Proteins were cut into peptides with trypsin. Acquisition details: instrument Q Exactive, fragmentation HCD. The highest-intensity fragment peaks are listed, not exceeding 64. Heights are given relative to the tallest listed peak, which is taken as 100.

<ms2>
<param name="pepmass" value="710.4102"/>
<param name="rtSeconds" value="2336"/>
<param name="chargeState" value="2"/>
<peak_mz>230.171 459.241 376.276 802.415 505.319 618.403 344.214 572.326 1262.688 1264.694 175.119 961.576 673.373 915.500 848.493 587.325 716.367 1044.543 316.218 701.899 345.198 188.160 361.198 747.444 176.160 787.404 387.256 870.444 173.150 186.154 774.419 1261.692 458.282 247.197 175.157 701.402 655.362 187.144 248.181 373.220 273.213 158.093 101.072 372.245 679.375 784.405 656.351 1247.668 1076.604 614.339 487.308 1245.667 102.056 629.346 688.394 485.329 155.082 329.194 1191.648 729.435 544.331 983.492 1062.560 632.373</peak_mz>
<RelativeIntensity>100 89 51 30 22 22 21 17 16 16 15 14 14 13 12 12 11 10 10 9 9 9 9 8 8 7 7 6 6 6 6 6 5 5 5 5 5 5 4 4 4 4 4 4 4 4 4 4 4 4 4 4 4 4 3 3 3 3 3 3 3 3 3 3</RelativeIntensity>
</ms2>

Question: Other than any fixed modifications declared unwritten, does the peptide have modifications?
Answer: Yes, namely a TMT 6/10/11-plex tag on the N-terminus and a TMT 6/10/11-plex tag on K8.

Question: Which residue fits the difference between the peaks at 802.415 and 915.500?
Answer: Measured gap 113.085 versus residue mass 113.084: a match to leucine or isoleucine (L/I).

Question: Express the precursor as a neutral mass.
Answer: M = (m/z − 1.00728) × 2 = 1418.806 Da.

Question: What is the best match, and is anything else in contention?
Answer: [+229.1629]-NDLTEIEK[+229.1629] (prob. 99%)

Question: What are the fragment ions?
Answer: 230.171: tag ion, 459.241: b2, 376.276: y1, 802.415: b5, 505.319: y2, 618.403: y3, 344.214: b1, 572.326: b3, 961.576: y6, 673.373: b4, 915.500: b6, 848.493: y5, 1044.543: b7, 316.218: a1, 701.899: p-NH3(2+), 747.444: y4, 774.419: a5, 701.402: p-H2O(2+), 655.362: b4-H2O, 784.405: b5-H2O, 656.351: b4-NH3, 1076.604: y7, 487.308: y2-H2O, 102.056: imm. E, 729.435: y4-H2O, 544.331: a3

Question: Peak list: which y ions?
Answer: y1, y2, y3, y4, y5, y6 and y7.

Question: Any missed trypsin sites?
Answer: Zero missed sites.

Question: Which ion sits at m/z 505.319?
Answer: The peak at m/z 505.319 belongs to y2, i.e. the last 2 residues (EK), charge 1+.